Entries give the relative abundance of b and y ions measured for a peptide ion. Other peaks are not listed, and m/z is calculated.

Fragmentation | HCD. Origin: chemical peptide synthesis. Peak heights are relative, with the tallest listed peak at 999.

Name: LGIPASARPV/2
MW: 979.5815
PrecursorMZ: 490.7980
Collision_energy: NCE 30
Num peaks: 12
118.09 10 y1
171.11 50 b2
215.14 30 y2
284.20 30 b3
349.20 999 y7(2+)
383.73 30 b8(2+)
405.75 20 y8(2+)
442.28 30 y4
529.31 200 y5
600.35 170 y6
697.40 749 y7
867.50 70 y9

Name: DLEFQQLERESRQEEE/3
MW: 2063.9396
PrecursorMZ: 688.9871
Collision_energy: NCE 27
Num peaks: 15
148.06 50 y1
229.12 280 b2
358.16 140 b3
505.23 20 b4
531.74 40 y8(2+)
596.27 50 y9(2+)
652.81 80 y10(2+)
716.84 170 y11(2+)
777.34 20 y6
780.87 320 y12(2+)
830.41 10 b13(2+)
854.40 799 y13(2+)
894.93 30 b14(2+)
918.92 999 y14(2+)
959.45 60 b15(2+)

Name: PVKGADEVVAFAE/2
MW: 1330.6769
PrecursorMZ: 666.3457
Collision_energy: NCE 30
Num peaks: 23
148.06 689 y1
197.13 80 b2
219.10 999 y2
325.22 100 b3
349.18 30 b7(2+)
366.17 330 y3
398.71 290 b8(2+)
437.20 120 y4
448.25 509 b9(2+)
453.28 70 b5
483.77 629 b10(2+)
536.27 60 y5
557.30 110 b11(2+)
568.31 100 b6
635.34 10 y6
697.35 180 b7
796.42 529 b8
895.49 440 b9
966.53 919 b10
1113.59 310 b11
1135.56 20 y11
1184.63 60 b12
1234.63 10 y12

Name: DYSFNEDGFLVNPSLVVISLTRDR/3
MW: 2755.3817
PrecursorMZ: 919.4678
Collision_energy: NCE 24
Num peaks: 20
175.12 110 y1
279.10 150 b2
366.13 160 b3
446.25 30 y3
513.20 40 b4
627.24 40 b5
678.40 190 y12(2+)
735.43 559 y13(2+)
747.41 40 y6
756.28 100 b6
784.96 699 y14(2+)
841.50 759 y15(2+)
915.04 310 y16(2+)
943.55 769 y17(2+)
1001.06 999 y18(2+)
1065.58 420 y19(2+)
1075.40 60 b9
1122.60 599 y20(2+)
1196.14 100 y21(2+)
1239.65 130 y22(2+)

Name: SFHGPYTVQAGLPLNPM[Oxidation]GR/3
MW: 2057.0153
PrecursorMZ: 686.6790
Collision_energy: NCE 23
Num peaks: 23
238.62 20 y4(2+)
400.71 509 y7(2+)
457.25 40 y8(2+)
476.23 80 y4
509.24 70 b9(2+)
521.28 20 y10(2+)
544.76 70 b10(2+)
573.27 260 b11(2+)
585.31 40 y11(2+)
590.27 100 y5
629.81 160 b12(2+)
678.34 30 b13(2+)
703.36 40 y6
790.35 30 b7
800.41 999 y7
889.42 60 b8
913.49 30 y8
970.51 90 y9
1017.48 50 b9
1041.55 50 y10
1088.52 30 b10
1145.54 200 b11
1258.62 170 b12

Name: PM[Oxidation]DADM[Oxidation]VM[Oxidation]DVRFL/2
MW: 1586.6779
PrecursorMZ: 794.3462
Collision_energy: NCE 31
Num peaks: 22
245.10 440 b2
279.17 50 y2
360.12 270 b3
431.16 180 b4
435.27 280 y3
534.34 999 y4
546.19 230 b5
649.37 190 y5
655.26 60 b11(2+)
693.22 50 b6
728.80 40 b12(2+)
745.82 40 y12(2+)
792.29 40 b7
796.40 240 y6
895.47 160 y7
939.33 20 b8
1042.51 130 y8
1054.35 70 b9
1157.53 130 y9
1228.57 80 y10
1343.60 210 y11
1490.63 40 y12

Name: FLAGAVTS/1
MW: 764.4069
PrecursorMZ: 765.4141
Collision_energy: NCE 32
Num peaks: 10
207.10 340 y2
261.16 659 b2
306.17 60 y3
332.20 220 b3
389.22 539 b4
434.22 30 y5
460.26 999 b5
505.26 60 y6
559.32 270 b6
660.37 80 b7